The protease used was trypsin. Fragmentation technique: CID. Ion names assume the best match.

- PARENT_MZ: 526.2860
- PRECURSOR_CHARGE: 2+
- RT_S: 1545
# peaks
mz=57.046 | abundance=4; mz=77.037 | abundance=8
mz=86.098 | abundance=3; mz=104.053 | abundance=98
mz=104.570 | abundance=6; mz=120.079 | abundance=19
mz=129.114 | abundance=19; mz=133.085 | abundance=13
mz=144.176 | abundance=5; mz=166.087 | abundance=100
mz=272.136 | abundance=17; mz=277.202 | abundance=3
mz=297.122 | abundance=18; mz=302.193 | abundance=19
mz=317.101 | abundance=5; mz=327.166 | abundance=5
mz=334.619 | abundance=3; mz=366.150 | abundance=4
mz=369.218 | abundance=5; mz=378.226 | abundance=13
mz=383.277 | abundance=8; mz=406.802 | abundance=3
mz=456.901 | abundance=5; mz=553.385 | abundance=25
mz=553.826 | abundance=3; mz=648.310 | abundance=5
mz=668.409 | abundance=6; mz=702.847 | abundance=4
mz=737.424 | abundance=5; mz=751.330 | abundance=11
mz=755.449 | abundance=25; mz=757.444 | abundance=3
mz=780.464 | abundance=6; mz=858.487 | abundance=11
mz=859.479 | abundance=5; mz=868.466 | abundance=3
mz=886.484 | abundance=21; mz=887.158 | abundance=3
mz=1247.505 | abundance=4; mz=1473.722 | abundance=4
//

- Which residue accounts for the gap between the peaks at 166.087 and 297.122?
  Here the gap is 131.035, a match for methionine (M) with its residue mass of 131.040.

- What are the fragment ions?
  86.098 [imm. L/I], 104.053 [imm. M], 120.079 [imm. F], 129.114 [a1], 166.087 [y1], 297.122 [y2], 366.150 [y3-18], 369.218 [b7-18(2+)], 378.226 [b7(2+)], 383.277 [b3], 553.385 [b5], 668.409 [b6], 737.424 [b7-18], 755.449 [b7], 858.487 [a8], 868.466 [b8-18], 886.484 [b8]

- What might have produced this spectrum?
  RILGIDSMF
Certainty: 0.99

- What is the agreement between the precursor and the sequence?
  m/z calculated: 526.2839. Resulting error: +4.0 ppm.